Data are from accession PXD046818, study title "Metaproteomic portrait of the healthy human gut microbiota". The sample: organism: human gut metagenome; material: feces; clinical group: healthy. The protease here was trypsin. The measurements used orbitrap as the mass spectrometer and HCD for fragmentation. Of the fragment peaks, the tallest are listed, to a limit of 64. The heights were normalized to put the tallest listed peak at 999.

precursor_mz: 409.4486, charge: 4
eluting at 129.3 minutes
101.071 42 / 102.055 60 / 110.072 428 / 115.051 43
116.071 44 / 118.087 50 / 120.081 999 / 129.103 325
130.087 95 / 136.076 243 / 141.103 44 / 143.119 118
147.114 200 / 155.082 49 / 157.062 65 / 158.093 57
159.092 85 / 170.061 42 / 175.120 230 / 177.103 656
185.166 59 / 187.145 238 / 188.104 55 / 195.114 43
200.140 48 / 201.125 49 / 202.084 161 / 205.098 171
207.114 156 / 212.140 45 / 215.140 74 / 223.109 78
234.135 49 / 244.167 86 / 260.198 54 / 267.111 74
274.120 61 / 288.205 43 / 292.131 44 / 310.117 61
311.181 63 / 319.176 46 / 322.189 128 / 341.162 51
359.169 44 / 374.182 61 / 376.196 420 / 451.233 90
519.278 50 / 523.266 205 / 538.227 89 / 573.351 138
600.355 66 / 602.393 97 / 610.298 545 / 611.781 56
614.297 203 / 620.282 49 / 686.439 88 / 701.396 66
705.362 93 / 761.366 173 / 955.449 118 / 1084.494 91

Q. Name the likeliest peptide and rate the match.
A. VSNLHEGHFYEFR 0.99

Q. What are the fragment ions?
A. 102.055 is immonium E, 110.072 is immonium H, 120.081 is immonium F, 136.076 is immonium Y, 158.093 is y1-NH3, 175.120 is y1, 322.189 is y2, 451.233 is y3, 614.297 is y4, 761.366 is y5, 955.449 is y7, 1084.494 is y8

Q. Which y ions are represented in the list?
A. y1, y2, y3, y4, y5, y7 and y8.

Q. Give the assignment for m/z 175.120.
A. The ion y1 gives the peak at m/z 175.120; it corresponds to the last residue (R), charge 1+.

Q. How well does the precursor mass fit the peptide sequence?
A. Error in ppm: +0.9 (calculated m/z 409.4482).